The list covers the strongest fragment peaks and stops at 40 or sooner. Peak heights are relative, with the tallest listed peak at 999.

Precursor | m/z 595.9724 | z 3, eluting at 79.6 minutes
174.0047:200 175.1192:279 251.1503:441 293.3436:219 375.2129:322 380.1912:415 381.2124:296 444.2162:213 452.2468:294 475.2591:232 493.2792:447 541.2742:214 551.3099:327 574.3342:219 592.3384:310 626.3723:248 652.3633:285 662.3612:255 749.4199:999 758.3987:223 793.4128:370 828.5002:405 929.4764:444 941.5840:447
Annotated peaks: y7 749.4199 | b4 493.2792 | internal-IH 251.1503 | b3 380.1912 | b7 793.4128 | y5 551.3099 | y7^2+ 375.2129 | b5 592.3384 | y3 381.2124 | y4 452.2468 | y6 652.3633 | b4-H2O 475.2591 | b5-H2O 574.3342
Possible peptides:
- EIHLVSNEDPTVASFK [99%]
PTMs: none | Formula: C79H124N20O27 | Calculated mass: 1784.8945 Da | Error: +0.5 ppm | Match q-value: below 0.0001 | Taxon: Mus musculus | Neutral mass: 1784.895 Da | Stretches of unproven order: E1-H3, S6-N7, E8-D9, S14-K16

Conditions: Species sampled: Mus musculus. Enzyme: trypsin. Spectra were recorded on Orbitrap Exploris 480 using HCD fragmentation.